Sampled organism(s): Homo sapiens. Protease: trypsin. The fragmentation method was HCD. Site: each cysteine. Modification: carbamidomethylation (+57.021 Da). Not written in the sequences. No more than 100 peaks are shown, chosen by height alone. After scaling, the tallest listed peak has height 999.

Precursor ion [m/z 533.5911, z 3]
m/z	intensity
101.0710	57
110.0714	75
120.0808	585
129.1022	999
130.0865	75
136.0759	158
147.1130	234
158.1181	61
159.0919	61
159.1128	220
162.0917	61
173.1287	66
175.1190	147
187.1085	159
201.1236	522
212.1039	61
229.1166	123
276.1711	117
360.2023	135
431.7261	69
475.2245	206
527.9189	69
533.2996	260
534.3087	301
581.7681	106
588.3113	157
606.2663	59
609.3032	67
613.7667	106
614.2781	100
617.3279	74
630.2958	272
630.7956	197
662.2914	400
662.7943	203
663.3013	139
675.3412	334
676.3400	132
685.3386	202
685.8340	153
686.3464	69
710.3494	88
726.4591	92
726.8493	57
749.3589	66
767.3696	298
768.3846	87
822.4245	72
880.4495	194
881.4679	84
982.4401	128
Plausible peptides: {"FKPPM(ox)CFSLDNAR": 0.90}
Mass error: +8.3 ppm
Identified fragments: 175.1190 (y1), 360.2023 (y3), 475.2245 (y4), 588.3113 (y5), 675.3412 (y6), 982.4401 (y8), 613.7667 (y10++), 662.2914 (y11++), 276.1711 (b2), 581.7681 (y10-CH4SO++), 630.2958 (y11-CH4SO++), 527.9189 (prec-NH3+++), 120.0808 (immonium F), 630.7956 (y11-CH4SO++ isotope), 662.7943 (y11++ isotope), 663.3013 (y11++ 2nd isotope), 676.3400 (y6 isotope)